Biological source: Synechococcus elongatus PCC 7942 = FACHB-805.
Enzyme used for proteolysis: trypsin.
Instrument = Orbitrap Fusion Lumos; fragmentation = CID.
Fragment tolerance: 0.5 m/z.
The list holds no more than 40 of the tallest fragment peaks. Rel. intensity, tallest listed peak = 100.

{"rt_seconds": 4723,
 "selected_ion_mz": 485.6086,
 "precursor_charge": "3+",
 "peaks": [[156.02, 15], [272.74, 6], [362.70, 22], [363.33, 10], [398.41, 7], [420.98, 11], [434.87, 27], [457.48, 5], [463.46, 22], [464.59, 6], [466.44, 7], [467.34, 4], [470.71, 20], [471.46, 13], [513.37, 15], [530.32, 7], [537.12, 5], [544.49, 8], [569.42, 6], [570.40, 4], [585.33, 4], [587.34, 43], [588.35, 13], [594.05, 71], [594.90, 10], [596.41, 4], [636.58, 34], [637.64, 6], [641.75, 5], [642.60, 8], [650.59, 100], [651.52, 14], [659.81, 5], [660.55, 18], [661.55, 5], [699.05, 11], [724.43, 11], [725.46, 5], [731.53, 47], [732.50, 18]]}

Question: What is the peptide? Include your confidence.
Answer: [TMT6plex]-VLAFAHGFNIH, 99%

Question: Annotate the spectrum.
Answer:
156.02 y1
362.70 y6++
398.41 y7++
434.87 b6++
463.46 b7++
513.37 b3
530.32 y4
537.12 b8++
587.34 y5
588.35 y5 isotope
594.05 b9++
650.59 b10++
660.55 b4
661.55 b4 isotope
724.43 y6
725.46 y6 isotope
731.53 b5
732.50 b5 isotope

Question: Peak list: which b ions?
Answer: b3, b4, b5, b6, b7, b8, b9 and b10.